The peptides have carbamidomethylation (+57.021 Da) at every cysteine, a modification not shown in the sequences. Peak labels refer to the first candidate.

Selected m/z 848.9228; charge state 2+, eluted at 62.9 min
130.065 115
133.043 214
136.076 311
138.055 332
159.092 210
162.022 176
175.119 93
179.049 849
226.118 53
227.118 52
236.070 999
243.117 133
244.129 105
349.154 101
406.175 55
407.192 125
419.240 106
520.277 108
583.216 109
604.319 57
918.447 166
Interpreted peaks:
133.04 → Imm-C(cam)
136.08 → Imm-Y
159.09 → Imm-W
179.05 → y1
226.12 → b2-H2O
236.07 → y2
244.13 → b2
349.15 → y3
406.18 → y4
407.19 → b3
520.28 → b4
Candidates, best first:
- DKYILQGVTSWGLGC: very strong, 99%
Mods: only the fixed ones | Theoretical neutral mass: 1695.8290 Da | Precursor error: +1.2 ppm | Protein: Plasminogen (PLG, P80010) | Measured neutral mass: 1695.831 Da | Stretches of unproven order: D1-K2, L5-W11

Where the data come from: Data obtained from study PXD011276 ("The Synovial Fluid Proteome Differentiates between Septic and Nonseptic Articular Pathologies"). The sample comes from Equus caballus. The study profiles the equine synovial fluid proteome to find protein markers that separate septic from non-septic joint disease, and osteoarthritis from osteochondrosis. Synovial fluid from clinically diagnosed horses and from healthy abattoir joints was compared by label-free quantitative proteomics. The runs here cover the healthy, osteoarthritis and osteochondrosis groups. Protease for the digest: trypsin. MS instrument: Q Exactive.